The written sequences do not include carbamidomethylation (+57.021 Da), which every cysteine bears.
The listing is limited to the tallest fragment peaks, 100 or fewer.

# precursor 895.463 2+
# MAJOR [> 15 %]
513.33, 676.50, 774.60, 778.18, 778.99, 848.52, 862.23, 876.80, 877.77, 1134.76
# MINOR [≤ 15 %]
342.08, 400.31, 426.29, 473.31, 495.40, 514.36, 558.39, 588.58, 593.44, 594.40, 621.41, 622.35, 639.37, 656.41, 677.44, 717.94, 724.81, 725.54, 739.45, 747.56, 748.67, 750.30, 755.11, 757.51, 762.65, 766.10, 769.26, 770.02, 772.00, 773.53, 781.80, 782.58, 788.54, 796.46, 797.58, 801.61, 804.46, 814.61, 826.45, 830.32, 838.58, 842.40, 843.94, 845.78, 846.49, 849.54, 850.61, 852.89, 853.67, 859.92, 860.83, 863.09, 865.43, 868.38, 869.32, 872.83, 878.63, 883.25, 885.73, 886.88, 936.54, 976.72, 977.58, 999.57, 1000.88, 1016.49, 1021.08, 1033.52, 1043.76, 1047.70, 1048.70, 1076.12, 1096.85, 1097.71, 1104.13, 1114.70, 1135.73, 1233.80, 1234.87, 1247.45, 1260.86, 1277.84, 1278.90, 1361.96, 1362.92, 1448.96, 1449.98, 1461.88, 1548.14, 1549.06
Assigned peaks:
- y5, 513.33
- y6, 676.50
- y7, 747.56
- y8, 848.52
- y9, 976.72
- y10, 1047.70
- y11, 1134.76
- y12, 1233.80
- y13, 1361.96
- y14, 1448.96
- y15++, 774.60
- y16++, 838.58
- b6, 656.41
- b8, 814.61
- b10, 1043.76
- b11, 1114.70
- b12, 1277.84
- b14, 1461.88
- y5-H2O, 495.40
- b6-NH3, 639.37
- b7-H2O, 725.54
- b8-H2O, 796.46
- y5 isotope, 514.36
- y6 isotope, 677.44
- y7 isotope, 748.67
- y8 isotope, 849.54
- y9 isotope, 977.58
- y10 isotope, 1048.70
- y11 isotope, 1135.73
- y12 isotope, 1234.87
- b12 isotope, 1278.90
- y14 isotope, 1449.98
Best match: NQVSQVSAKTAYPSPGR
Certainty: 0.99
Modified residues: none
Elemental formula: C76H124N24O26
Intensity explained: 38%
Backbone bonds with an ion: 13 of 16
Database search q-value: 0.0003
Neutral mass: 1788.911 Da

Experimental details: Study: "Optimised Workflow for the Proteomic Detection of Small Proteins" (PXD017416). The sample is from Bacillus subtilis subsp. subtilis str. 168. Recorded for this sample: strain: 168 trp+; material: cells (intracellular proteins); extract: Arg-C digest; method: LTQ Orbitrap Elite, CID. Fragmentation method: CID. Expect fragment mass errors of up to 0.5 m/z.